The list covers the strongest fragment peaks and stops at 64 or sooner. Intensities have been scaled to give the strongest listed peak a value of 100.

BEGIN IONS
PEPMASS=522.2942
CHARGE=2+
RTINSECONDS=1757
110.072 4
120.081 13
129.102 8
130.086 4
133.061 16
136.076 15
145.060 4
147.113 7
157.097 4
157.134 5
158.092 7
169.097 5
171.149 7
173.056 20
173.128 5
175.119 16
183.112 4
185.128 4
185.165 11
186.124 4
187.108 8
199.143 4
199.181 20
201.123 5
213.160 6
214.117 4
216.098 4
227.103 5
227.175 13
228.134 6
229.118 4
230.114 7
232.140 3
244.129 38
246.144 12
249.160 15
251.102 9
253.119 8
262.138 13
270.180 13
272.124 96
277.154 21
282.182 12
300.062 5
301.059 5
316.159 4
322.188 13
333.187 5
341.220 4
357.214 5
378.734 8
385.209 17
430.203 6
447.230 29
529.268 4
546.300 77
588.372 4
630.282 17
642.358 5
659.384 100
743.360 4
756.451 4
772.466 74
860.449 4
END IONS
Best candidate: DGVILVNTGR
Confidence: secure, 99%
Alternatives: nothing close
PTMs: none | Chemical formula: C44H78N14O15 | Error: -3.1 ppm | Explained intensity: 68% | Cleavages seen: 8 of 9 | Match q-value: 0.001 | Measured neutral mass: 1042.574 Da | Residues the ladder does not order: D1-G2
Ion assignments:
129.102 internal GV-CO
145.060 a2
157.097 internal GV
158.092 y1-NH3
173.056 b2
175.119 y1
185.165 internal VI-CO
186.124 internal VN-CO
199.181 internal IL-CO
213.160 internal VI
214.117 internal VN
216.098 internal NT
227.175 internal IL
232.140 y2
244.129 a3
270.180 internal GVI
272.124 b3
316.159 y3-NH3
333.187 y3
357.214 a4
385.209 b4
430.203 y4-NH3
447.230 y4
529.268 y5-NH3
546.300 y5
642.358 y6-NH3
659.384 y6
772.466 y7

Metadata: Proteins were proteolysed with trypsin. Instrument: Q Exactive HF; fragmentation: HCD.